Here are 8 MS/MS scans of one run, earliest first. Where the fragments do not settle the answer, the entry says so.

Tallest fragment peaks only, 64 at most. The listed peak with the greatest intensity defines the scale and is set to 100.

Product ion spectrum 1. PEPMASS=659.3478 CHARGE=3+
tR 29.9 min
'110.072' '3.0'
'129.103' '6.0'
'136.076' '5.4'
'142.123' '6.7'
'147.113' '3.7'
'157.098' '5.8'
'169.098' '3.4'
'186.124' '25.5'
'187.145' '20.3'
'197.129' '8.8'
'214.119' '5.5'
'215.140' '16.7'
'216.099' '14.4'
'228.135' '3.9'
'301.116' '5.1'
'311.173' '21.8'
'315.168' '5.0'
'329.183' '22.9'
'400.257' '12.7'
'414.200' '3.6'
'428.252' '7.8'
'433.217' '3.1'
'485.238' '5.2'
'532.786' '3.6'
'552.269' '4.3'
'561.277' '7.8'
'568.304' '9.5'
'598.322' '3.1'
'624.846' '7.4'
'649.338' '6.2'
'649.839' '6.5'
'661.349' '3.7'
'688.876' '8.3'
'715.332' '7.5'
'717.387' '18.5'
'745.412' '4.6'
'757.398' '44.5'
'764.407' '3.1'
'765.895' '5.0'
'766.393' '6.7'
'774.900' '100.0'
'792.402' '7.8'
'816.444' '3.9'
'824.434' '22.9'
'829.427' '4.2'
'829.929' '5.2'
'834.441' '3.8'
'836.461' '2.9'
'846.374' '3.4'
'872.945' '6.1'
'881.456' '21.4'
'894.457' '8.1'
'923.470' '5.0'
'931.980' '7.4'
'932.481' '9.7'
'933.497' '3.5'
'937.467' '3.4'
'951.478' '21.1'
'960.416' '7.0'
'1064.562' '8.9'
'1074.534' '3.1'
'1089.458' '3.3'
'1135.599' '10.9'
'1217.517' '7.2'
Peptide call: ITNVN(deam)GGAIALGHPVGASGNR (almost certain, 99%)
Assignments:
110.072	imm. H
129.103	internal-VG-CO
157.098	internal-VG
186.124	internal-NV-CO
187.145	a2
197.129	b2-H2O
214.119	internal-NV
215.140	b2
216.099	internal-TN
228.135	internal-VGA
301.116	internal-N(deam)GGA
311.173	b3-H2O
315.168	internal-TNV
329.183	b3
400.257	a4
428.252	b4
433.217	y4
532.786	y11^2
561.277	y6
568.304	y12^2
624.846	y13^2
688.876	y15^2
717.387	y16^2
757.398	y8
765.895	y17-H2O^2
766.393	y17-NH3^2
774.900	y17^2
824.434	y18^2
872.945	y19-NH3^2
881.456	y19^2
894.457	y9
923.470	y20-NH3^2
931.980	y20^2
932.481	y20^2 isotope
951.478	y10
1064.562	y11
1135.599	y12

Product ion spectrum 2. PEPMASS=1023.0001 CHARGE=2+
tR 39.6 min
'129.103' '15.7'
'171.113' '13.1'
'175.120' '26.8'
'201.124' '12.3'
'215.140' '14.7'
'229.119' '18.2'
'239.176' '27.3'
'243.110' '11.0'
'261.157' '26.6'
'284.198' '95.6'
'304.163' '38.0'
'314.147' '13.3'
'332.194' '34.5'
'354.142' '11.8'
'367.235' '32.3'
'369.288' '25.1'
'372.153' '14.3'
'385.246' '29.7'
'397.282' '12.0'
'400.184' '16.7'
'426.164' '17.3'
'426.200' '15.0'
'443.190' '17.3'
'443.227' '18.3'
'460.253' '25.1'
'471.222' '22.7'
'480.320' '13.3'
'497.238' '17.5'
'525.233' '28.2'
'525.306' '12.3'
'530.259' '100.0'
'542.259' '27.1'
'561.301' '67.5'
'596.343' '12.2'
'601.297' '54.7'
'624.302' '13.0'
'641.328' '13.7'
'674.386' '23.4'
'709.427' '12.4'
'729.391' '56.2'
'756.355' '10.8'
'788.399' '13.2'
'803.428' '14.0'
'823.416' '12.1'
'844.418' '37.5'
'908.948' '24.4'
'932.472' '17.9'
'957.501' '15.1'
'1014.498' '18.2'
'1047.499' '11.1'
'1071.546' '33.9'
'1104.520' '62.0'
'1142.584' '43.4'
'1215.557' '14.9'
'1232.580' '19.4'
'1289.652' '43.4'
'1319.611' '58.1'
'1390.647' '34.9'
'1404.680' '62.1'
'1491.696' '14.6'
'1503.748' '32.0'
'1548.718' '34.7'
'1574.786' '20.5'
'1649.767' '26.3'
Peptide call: not identified

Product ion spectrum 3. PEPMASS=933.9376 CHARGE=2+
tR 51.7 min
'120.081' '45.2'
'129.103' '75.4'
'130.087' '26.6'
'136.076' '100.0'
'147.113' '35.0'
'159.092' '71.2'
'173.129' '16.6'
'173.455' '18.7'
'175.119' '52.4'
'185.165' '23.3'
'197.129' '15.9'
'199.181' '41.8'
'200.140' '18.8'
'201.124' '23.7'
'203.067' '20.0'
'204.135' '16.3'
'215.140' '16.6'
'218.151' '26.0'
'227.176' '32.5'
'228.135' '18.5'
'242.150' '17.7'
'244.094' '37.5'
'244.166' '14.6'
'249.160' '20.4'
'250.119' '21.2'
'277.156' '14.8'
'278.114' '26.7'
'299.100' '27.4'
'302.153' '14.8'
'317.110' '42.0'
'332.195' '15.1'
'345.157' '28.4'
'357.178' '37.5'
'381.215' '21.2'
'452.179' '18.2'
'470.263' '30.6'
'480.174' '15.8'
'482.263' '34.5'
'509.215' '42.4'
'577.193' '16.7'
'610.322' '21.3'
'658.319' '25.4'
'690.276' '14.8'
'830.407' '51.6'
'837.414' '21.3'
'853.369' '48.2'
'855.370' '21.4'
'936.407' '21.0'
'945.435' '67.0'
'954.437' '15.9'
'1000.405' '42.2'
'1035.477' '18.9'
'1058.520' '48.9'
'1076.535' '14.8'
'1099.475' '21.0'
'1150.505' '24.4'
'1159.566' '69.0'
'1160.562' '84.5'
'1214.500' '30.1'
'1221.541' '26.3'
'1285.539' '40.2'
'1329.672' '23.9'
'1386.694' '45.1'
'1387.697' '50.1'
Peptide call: DSNYGGLTIDGYQTYAK as its M+1 isotope (highly likely, 90%)
Assignments:
129.103	y1-H2O
130.087	y1-NH3
136.076	imm. Y
147.113	y1
200.140	y2-H2O
201.124	y2-NH3
203.067	b2
218.151	y2
228.135	internal-GGL
278.114	internal-YGG
299.100	b3-H2O
317.110	b3
381.215	y3
452.179	a4
480.174	b4
482.263	y4
577.193	b6-NH3
610.322	y5
690.276	b7-NH3
830.407	y7
945.435	y8
1058.520	y9
1159.566	y10
1160.562	y10 isotope
1329.672	y12
1386.694	y13
1387.697	y13 isotope

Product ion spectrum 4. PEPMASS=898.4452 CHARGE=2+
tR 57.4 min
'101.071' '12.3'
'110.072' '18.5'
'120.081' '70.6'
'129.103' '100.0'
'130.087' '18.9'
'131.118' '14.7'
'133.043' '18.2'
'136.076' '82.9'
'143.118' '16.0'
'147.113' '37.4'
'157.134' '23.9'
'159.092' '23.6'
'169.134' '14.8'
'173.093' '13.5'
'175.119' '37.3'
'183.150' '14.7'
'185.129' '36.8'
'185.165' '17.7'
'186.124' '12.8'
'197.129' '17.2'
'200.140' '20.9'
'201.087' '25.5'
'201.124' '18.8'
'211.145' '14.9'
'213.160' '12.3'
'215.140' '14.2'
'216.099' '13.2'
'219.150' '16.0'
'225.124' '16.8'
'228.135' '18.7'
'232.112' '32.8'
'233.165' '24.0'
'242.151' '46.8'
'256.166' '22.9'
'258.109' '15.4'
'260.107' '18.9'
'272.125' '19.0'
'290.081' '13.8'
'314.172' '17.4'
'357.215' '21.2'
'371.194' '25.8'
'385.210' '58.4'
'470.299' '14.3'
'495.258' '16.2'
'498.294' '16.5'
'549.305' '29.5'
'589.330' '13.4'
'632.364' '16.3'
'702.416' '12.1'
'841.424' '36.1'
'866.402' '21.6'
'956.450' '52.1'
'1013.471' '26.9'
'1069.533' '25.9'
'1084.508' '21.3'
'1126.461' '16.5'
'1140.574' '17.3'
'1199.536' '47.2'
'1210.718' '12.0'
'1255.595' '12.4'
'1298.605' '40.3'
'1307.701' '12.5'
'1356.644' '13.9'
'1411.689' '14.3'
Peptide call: unknown

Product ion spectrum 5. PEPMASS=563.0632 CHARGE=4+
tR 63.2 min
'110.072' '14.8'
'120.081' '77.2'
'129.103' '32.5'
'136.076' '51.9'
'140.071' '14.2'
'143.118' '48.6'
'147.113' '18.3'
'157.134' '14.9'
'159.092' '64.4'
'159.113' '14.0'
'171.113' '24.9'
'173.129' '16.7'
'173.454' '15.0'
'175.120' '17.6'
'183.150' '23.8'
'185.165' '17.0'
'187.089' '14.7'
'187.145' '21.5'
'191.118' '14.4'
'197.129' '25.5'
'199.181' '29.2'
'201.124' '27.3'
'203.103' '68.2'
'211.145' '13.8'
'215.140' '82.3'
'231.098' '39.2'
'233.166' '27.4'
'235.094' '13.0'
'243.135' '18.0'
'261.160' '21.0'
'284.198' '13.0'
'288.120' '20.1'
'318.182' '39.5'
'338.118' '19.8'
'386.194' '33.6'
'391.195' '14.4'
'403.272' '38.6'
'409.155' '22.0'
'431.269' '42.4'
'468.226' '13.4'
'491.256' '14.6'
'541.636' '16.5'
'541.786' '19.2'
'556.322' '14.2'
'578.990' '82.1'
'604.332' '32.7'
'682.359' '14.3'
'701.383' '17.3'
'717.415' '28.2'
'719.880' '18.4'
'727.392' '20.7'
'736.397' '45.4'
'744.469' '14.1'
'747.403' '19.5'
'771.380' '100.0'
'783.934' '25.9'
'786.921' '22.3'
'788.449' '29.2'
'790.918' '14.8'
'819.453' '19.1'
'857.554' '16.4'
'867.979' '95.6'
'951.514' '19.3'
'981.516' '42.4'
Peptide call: TEGIIPALESSHALAVLDQRK as its M+1 isotope (highly likely, 90%)
Assignments:
110.072	imm. H
129.103	y1-H2O
147.113	y1
203.103	a2
231.098	b2
284.198	internal-GII
288.120	b3
431.269	y3
578.990	y16^3
701.383	b20^3
727.392	y13^2
783.934	y14^2
819.453	y15^2
867.979	y16^2

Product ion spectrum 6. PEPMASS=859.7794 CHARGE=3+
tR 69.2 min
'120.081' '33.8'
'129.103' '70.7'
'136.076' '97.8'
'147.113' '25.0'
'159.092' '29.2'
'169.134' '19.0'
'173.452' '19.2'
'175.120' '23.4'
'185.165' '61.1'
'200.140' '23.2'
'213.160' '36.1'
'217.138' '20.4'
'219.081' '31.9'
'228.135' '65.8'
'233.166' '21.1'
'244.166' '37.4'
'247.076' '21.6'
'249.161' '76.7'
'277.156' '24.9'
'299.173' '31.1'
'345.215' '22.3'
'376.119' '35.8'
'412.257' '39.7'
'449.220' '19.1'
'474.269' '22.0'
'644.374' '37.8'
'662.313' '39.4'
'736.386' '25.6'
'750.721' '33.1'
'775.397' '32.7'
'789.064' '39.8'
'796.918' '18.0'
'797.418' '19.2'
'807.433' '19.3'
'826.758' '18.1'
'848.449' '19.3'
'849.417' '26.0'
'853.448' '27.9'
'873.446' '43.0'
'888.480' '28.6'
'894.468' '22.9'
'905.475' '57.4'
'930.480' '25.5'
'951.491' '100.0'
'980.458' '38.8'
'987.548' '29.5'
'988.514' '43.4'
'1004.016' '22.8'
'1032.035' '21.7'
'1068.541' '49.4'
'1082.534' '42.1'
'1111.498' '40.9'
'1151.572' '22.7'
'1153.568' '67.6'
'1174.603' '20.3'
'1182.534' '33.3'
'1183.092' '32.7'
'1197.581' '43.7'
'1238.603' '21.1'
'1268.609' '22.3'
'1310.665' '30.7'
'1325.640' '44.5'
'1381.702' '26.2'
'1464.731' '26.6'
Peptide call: VLN(deam)DKFGVVEGLMTTVHSTTATQK (more likely than not, 80%)
Assignments:
120.081	imm. F
129.103	y1-H2O
147.113	y1
185.165	a2
213.160	b2
277.156	b5-H2O^2
736.386	y7
750.721	y21^3
775.397	b7
789.064	y22^3
826.758	y23^3
873.446	y8
930.480	y18^2
1004.016	y19^2
1174.603	y11
1183.092	y22^2

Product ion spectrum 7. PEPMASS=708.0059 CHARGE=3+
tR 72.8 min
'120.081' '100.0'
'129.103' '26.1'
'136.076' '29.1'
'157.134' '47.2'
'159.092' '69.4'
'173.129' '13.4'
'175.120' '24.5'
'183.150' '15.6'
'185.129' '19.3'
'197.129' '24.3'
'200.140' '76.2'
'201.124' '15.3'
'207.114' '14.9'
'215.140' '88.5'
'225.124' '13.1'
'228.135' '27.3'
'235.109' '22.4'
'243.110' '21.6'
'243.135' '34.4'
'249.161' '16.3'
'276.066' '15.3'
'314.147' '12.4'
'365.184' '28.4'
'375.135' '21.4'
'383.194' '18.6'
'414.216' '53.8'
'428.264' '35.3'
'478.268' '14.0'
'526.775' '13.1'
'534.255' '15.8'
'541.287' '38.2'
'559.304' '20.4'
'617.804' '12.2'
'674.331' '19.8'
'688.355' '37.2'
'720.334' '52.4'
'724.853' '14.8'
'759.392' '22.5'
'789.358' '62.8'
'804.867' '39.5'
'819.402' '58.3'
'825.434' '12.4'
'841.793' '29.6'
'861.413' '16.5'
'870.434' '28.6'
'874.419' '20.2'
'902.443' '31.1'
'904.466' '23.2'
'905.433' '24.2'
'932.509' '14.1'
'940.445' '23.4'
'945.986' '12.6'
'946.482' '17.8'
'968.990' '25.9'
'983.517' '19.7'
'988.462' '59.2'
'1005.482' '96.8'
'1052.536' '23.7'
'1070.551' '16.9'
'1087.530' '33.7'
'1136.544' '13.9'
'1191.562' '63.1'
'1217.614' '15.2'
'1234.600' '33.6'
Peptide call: unknown

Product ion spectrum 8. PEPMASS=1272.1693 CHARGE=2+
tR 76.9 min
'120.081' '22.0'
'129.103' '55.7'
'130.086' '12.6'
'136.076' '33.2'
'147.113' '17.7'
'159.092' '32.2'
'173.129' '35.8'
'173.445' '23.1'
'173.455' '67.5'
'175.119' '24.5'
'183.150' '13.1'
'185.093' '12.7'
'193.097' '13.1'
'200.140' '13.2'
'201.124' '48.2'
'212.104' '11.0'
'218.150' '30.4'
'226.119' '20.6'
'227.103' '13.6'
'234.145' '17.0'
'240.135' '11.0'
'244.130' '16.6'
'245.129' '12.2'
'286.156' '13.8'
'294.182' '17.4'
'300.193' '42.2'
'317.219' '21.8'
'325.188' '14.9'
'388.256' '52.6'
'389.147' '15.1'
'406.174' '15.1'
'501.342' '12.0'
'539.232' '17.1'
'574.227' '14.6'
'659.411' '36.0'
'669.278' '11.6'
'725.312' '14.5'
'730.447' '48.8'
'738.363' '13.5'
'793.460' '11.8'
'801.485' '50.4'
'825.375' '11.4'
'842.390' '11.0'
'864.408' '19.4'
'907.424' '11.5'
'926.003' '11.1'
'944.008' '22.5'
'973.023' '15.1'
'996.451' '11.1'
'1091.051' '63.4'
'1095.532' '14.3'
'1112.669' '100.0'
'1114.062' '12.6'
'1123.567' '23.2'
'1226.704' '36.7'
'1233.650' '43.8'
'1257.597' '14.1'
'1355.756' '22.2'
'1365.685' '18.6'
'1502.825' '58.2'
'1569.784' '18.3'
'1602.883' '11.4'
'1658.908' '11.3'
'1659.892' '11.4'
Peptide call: TVVWNGPMGVFENPTLAAGTIAVAK (more likely than not, 75%)
Assignments:
120.081	imm. F
129.103	y1-H2O
130.086	y1-NH3
147.113	y1
159.092	imm. W
173.129	a2
200.140	y2-H2O
201.124	b2
212.104	internal-NP
218.150	y2
286.156	internal-VW
300.193	b3
317.219	y3
388.256	y4
501.342	y5
659.411	y7
730.447	y8
801.485	y9
944.008	y19^2
1112.669	y12
1114.062	y22-NH3^2
1226.704	y13
1355.756	y14
1502.825	y15
1658.908	y17

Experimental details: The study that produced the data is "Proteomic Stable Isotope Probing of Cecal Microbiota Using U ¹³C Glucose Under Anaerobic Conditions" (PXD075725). Recorded for this sample: organism: mouse cecal microbiota; treatment: 100% U-13C glucose labelling; medium: deoxygenated M9 medium with 0.3 g/L sodium thioglycolate; setting: anaerobic incubation. Proteins were proteolysed with trypsin. Instrument used: Orbitrap Fusion Lumos. Fragmentation used: HCD.